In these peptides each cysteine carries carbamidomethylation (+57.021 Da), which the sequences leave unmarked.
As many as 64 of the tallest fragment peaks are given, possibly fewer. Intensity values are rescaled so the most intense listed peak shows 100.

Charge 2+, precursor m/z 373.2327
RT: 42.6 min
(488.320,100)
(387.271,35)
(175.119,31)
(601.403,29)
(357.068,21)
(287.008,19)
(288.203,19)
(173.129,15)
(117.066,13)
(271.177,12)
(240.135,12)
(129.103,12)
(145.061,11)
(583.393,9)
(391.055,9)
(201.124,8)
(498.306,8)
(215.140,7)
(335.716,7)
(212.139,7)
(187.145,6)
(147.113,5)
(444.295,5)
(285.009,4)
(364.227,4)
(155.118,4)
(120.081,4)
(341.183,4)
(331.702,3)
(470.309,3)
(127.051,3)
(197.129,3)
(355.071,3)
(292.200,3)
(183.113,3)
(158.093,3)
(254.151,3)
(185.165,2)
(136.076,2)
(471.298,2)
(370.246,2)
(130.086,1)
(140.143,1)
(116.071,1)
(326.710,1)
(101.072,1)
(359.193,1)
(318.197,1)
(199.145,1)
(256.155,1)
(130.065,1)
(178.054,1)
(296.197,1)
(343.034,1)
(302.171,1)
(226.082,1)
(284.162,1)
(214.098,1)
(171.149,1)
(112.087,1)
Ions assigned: y1 at 175.119, y2 at 288.203, y3 at 387.271, y4 at 488.320, y5 at 601.403, b2 at 145.061, b4 at 359.193, y1-NH3 at 158.093, y2-NH3 at 271.177, y3-NH3 at 370.246, y4-H2O at 470.309, y5-H2O at 583.393, y5-H2O²⁺ at 292.200, y6-H2O²⁺ at 335.716, b2-H2O at 127.051, b3-H2O at 240.135, b4-H2O at 341.183, a2 at 117.066, p-H2O²⁺ at 364.227, int(SL-CO) at 173.129, int(SL-H2O) at 183.113, int(LT-CO) at 187.145, int(LT-H2O) at 197.129, int(SL) at 201.124, int(LT) at 215.140, int(SLT-H2O) at 284.162, int(SLT) at 302.171, imm. R-NH3 at 112.087
ID: GSLTVLR (99%)
PTMs: none
Molecular formula: C32H60N10O10
Theoretical neutral mass: 744.4494 Da
Matched intensity: 72%
Bond coverage: 5 of 6
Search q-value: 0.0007
Precursor neutral mass: 744.451 Da

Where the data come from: Sample source (organism): Rosa x damascena. Conditions of this sample: material: stem cell-derived exosome; extract: SDS-PAGE in-gel tryptic digest. Proteins were proteolysed with trypsin. Spectra from Q Exactive.